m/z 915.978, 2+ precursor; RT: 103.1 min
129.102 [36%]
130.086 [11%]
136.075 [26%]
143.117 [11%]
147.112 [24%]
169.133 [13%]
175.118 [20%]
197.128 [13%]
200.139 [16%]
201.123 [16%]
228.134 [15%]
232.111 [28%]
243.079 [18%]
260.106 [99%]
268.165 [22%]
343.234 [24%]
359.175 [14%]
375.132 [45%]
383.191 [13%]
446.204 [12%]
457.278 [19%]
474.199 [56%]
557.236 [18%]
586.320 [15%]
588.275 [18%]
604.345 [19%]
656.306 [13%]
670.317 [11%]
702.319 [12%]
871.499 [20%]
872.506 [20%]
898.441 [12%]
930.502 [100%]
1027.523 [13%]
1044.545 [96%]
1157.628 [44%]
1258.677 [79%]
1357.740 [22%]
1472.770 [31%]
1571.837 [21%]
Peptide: VC[+57.0215]VN[+0.9840]VTINPTQFNPVK
ID confidence: 99%
Elemental formula: C81H131N21O25S; Explained intensity: 81%; Neutral mass: 1829.941 Da
Fragment ions: y8+ at 930.502 | b2+ at 260.106 | y9+ at 1044.545 | y11+ at 1258.677 | b4+ at 474.199 | internal C[+57.0215]VN[+0.9840] at 375.132 | y10+ at 1157.628 | y1-H2O+ at 129.102 | y13+ at 1472.770 | a2+ at 232.111 | y1+ at 147.112 | y3+ at 343.234 | y12+ at 1357.740 | y14+ at 1571.837 | y4+ at 457.278 | y5+ at 604.345 | internal PTQFN at 588.275 | internal VT at 201.123 | internal IN-CO at 200.139 | internal IN at 228.134 | b3+ at 359.175 | b6-H2O+ at 656.306 | internal PV at 197.128 | y9-NH3+ at 1027.523 | internal PV-CO at 169.133 | a4+ at 446.204 | y1-NH3+ at 130.086

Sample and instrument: The protease here was trypsin. The instrument was Q Exactive Plus, and the fragmentation method was HCD.